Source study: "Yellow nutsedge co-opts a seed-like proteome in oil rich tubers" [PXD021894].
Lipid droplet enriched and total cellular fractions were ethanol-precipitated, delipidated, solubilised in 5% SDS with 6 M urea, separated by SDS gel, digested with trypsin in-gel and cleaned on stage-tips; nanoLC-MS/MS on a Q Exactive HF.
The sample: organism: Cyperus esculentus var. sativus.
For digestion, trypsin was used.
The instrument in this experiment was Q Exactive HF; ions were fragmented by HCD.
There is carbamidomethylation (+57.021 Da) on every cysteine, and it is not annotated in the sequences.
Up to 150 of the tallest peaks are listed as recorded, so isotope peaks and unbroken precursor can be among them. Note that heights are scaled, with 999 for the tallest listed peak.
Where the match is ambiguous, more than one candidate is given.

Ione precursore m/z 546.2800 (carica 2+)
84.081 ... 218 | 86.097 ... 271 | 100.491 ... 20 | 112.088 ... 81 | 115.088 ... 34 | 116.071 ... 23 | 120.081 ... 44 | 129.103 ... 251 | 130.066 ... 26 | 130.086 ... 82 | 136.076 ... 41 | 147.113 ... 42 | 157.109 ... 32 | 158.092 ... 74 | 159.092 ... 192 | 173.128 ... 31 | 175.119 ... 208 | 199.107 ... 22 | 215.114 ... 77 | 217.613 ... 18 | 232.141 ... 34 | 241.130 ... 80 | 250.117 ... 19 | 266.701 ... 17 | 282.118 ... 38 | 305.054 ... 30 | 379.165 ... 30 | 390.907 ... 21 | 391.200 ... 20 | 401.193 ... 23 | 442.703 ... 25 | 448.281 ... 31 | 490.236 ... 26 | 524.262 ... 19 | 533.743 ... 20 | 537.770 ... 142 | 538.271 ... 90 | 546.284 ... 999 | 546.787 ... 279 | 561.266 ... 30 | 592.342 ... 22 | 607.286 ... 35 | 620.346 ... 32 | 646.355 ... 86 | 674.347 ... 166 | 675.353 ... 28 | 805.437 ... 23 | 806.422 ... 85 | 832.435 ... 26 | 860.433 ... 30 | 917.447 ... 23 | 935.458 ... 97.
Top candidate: RESTSLWGR, good, 90%
Modifications: none
Monoisotopic mass: 1090.5520 Da
Mass error: -6.0 ppm
Matched intensity: 70%
Bond coverage: 6 of 8
Precursor neutral mass: 1090.545 Da
Stretches of unproven order: S3-S5
Assignments: 175.119 = y1, 232.141 = y2, 806.422 = y7, 935.458 = y8, 561.266 = b5, 674.347 = b6, 860.433 = b7, 917.447 = b8, 157.109 = y1-H2O, 158.092 = y1-NH3, 215.114 = y2-NH3, 401.193 = y3-NH3, 646.355 = a6, 832.435 = a7, 537.770 = precursor-NH3++, 546.284 = precursor++, 86.097 = imm. L/I, 112.088 = imm. R-NH3, 159.092 = imm. W, 538.271 = precursor-NH3++ isotope, 546.787 = precursor++ isotope, 675.353 = b6 isotope